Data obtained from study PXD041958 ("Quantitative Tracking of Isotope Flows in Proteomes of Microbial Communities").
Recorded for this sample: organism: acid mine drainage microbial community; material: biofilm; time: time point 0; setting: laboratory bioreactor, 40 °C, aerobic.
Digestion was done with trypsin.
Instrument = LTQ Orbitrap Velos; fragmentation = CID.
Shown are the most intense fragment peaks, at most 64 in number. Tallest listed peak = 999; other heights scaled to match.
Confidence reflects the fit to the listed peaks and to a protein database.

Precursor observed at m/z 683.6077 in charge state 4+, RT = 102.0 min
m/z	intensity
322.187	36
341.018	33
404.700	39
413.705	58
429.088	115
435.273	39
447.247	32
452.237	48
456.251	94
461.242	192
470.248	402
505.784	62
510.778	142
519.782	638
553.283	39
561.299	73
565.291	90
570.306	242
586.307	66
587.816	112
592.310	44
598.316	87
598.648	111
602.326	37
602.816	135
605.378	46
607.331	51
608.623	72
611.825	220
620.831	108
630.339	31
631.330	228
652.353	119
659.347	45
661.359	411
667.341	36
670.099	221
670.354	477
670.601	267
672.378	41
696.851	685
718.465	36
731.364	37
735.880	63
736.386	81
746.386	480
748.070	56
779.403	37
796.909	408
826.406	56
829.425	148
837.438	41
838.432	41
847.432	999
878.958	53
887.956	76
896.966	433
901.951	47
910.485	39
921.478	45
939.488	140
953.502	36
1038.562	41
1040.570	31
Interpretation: EGRLPGDTLVTTVMSNLALEEAMKR
Match confidence: 90%
Intensity explained: 73%; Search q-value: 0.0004; Measured neutral mass: 2730.402 Da; Residues the ladder does not order: E1-L4, P5-T8, N16-R25
What each peak is: 587.816 is y10^2; 631.330 is y11^2; 696.851 is y12^2; 746.386 is y13^2; 796.909 is y14^2; 847.432 is y15^2; 565.291 is y15^3; 896.966 is y16^2; 598.316 is y16^3; 953.502 is y17^2; 456.251 is b4; 826.406 is b8; 413.705 is b8^2; 939.488 is b9; 470.248 is b9^2; 1038.562 is b10; 519.782 is b10^2; 570.306 is b11^2; 620.831 is b12^2; 735.880 is b14^2; 779.403 is b15^2; 838.432 is y15-H2O^2; 887.956 is y16-H2O^2; 404.700 is b8-H2O^2; 921.478 is b9-H2O; 461.242 is b9-H2O^2; 510.778 is b10-H2O^2; 561.299 is b11-H2O^2; 611.825 is b12-H2O^2; 661.359 is b13-H2O^2; 598.648 is y16^3+i; 736.386 is b14^2+i